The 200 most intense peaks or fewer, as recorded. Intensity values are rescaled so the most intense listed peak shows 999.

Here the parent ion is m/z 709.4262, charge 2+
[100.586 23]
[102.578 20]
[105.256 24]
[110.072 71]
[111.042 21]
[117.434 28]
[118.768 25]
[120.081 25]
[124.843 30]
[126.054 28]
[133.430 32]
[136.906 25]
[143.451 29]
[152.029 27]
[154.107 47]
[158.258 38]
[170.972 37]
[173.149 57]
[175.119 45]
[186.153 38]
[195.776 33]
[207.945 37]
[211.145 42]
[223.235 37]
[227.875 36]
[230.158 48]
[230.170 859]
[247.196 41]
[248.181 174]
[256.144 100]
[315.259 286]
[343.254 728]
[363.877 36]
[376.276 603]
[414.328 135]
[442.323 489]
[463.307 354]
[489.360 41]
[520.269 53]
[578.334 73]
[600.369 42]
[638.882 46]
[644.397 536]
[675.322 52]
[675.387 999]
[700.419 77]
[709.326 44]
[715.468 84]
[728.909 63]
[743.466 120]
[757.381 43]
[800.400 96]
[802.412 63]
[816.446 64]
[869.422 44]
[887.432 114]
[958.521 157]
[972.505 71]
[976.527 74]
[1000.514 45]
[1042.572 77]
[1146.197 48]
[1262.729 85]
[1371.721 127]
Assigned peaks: y1 +K[TMT6plex] = 376.276 | y3 +SD = 578.334 | y4 +P = 675.387 | y6 +W[Oxidation]V = 976.527 | b1 +[TMT6plex]-L = 343.254 | b2 +V = 442.323 | b3 +W[Oxidation] = 644.397 | b4 +V = 743.466 | b7 +PSD = 1042.572 | y6-H2O = 958.521 | a1 = 315.259 | a2 = 414.328 | a4 = 715.468 | prec-H2O++ = 700.419 | cleaved tag = 230.170
Ranking:
  [TMT6plex]-LVW[Oxidation]VPSDK[TMT6plex] - 0.90
Share of listed intensity explained: 66%; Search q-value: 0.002; Protein match: Myosin-9 (MYH9, Q258K2); Protein's organism: Canis lupus; Observed mass: 1416.838 Da

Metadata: Derived from Canis lupus familiaris. Conditions of this sample: strain: MDCK-II. Protease used: trypsin. Instrument = Orbitrap Fusion Lumos.